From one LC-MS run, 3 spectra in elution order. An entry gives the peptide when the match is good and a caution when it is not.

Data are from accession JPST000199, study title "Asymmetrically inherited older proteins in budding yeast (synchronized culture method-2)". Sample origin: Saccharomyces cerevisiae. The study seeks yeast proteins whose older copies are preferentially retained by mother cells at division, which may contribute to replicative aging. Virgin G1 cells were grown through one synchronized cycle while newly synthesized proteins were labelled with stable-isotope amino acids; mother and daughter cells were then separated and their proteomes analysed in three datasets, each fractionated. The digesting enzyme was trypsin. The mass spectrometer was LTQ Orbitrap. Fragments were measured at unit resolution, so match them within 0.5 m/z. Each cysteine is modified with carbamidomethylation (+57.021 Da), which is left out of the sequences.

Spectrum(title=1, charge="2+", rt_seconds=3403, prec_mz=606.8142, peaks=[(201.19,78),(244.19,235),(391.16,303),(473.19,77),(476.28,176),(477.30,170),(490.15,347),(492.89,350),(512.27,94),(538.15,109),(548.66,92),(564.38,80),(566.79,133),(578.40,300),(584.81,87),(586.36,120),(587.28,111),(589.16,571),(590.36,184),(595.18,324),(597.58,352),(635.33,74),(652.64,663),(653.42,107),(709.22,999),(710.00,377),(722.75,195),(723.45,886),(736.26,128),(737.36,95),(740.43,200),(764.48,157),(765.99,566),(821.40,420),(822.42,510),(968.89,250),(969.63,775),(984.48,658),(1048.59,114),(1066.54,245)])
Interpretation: DQFVLQDDVK(+6)
Probability correct: 55%
Alternatives: another sequence or form [45%]
Peaks accounted for: 723.45 y6; 969.63 y8; 822.42 y7; 597.58 parent-H2O²⁺; 490.15 b4; 391.16 b3; 244.19 b2; 476.28 y8-H2O²⁺; 586.36 b5-NH3; 473.19 b4-NH3

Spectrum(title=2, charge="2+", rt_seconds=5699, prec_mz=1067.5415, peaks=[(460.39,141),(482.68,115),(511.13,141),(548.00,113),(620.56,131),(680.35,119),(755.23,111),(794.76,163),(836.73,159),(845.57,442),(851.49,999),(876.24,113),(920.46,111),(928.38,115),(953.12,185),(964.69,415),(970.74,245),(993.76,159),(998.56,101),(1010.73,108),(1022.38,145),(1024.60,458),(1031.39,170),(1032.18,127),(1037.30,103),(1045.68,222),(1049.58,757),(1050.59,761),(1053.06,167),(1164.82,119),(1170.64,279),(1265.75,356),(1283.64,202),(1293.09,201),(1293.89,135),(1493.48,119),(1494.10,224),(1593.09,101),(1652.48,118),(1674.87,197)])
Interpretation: DEAEPVTVETVIGNLTNNGR(+6)
Probability correct: 90%
Alternatives: none found
Formula: C82[13C]6H146N26O35
Peaks accounted for: 851.49 y8; 845.57 y16²⁺; 964.69 y9; 1265.75 b12-H2O; 1170.64 b11; 970.74 b9; 1494.10 y14; 1045.68 y10-H2O; 1283.64 b12; 794.76 y7; 836.73 y16-H2O²⁺; 1164.82 y11; 680.35 y6; 1593.09 y15

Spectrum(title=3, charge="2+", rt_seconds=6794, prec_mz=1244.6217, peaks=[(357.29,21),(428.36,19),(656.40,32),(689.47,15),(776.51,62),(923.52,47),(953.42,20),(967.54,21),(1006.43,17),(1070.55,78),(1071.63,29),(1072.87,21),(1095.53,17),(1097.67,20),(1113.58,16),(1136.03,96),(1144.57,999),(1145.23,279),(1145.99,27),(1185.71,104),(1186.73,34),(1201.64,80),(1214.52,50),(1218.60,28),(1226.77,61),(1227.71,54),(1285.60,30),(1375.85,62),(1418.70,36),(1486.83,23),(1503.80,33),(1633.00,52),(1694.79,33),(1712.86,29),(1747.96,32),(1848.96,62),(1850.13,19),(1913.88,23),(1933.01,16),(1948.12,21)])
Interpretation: SIPQDVTDEQLADFFSNFAPIK(+6)
Probability correct: 90%
Alternatives: none found
Formula: C107[13C]6H168N26O37
Peaks accounted for: 1144.57 y20²⁺; 1136.03 y20-H2O²⁺ or y20-NH3²⁺; 1848.96 y16; 1375.85 y12; 1226.77 b11; 1227.71 b11 iso1; 1633.00 y14; 1503.80 y13; 1747.96 y15; 1486.83 y13-NH3; 1948.12 y17; 967.54 b9-H2O; 1850.13 y16 iso1; 1095.53 b10-H2O; 1113.58 b10